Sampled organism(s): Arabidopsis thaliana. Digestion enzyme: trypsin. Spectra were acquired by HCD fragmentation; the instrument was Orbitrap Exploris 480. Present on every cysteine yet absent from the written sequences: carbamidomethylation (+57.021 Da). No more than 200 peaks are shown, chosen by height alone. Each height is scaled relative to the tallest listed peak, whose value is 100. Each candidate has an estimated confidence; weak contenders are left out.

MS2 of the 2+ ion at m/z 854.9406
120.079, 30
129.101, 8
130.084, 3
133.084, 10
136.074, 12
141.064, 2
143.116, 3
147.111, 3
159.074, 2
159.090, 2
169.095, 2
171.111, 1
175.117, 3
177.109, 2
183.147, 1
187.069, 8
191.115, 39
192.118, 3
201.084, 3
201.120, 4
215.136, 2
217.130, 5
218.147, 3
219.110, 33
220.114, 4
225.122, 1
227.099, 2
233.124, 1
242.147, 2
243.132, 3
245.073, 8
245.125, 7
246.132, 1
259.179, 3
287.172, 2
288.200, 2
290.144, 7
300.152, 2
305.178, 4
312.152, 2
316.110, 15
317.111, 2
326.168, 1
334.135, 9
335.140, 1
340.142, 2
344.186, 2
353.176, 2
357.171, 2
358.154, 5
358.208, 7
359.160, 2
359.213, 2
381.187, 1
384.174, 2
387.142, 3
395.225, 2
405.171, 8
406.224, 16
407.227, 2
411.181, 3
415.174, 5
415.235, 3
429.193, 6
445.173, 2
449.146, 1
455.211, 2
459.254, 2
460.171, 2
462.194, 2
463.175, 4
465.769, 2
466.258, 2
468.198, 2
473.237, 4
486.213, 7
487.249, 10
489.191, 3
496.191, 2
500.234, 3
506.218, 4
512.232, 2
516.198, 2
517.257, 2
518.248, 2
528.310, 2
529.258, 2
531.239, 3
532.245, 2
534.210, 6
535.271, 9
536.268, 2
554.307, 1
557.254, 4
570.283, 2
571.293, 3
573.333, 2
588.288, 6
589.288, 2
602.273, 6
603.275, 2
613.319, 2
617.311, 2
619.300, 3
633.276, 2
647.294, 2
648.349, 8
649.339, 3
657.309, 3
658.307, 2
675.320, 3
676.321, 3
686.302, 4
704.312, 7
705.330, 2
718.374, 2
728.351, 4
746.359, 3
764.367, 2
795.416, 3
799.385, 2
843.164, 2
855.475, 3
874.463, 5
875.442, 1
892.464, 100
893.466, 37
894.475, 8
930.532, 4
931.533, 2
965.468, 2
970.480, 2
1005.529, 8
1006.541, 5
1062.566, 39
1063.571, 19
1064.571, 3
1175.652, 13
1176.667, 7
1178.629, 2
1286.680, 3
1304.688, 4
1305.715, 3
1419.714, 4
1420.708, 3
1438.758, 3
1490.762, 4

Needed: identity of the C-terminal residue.
Lysine, K.

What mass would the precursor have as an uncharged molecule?
1707.867 Da, where the mass equals 2 times (m/z − 1.00728).

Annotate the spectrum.
147.111 [y1], 218.147 [y2], 305.178 [y3], 406.224 [y4], 648.349 [y6], 795.416 [y7], 892.464 [y8], 1062.566 [y10], 1175.652 [y11], 1304.688 [y12], 1419.714 [y13], 1490.762 [y14], 219.110 [b2], 290.144 [b3], 405.171 [b4], 534.210 [b5], 647.294 [b6], 704.312 [b7], 129.101 [y1-H2O], 130.084 [y1-NH3], 201.120 [y2-NH3], 517.257 [y5-H2O], 874.463 [y8-H2O], 875.442 [y8-NH3], 1286.680 [y12-H2O], 516.198 [b5-H2O], 686.302 [b7-H2O], 799.385 [b8-H2O], 191.115 [a2], 506.218 [a5], 619.300 [a6], 676.321 [a7], 141.064 [int SA-H2O], 143.116 [int LG-CO], 159.074 [int SA], 171.111 [int LG], 187.069 [int AD], 215.136 [int EL-CO], 217.130 [int PF-CO], 225.122 [int EL-H2O], 243.132 [int EL], 245.073 [int DE], 245.125 [int PF], 300.152 [int ELG], 316.110 [int ADE], 334.135 [int FAD], 358.154 [int DEL], 358.208 [int IPF], 415.174 [int DELG], 429.193 [int ADEL], 463.175 [int FADE], 487.249 [int PFLE], 675.320 [int PFLETS], 120.079 [imm. F], 192.118 [a2 13C], 220.114 [b2 13C], 317.111 [int ADE 13C], 335.140 [int FAD 13C], 359.160 [int DEL 13C], 359.213 [int IPF 13C], 407.227 [y4 13C], 893.466 [y8 13C], 894.475 [y8 13C2], 1063.571 [y10 13C], 1064.571 [y10 13C2], 1420.708 [y13 13C]

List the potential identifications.
AFADELGIPFLETSAK [0.99]

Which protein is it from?
Ras-related protein RABD2b (RABD2B, Q9FPJ4), residues 138 to 153 (shared; other genes: 3).

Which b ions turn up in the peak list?
b2, b3, b4, b5, b6 and b7.

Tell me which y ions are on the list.
y1, y2, y3, y4, y6, y7, y8, y10, y11, y12, y13 and y14.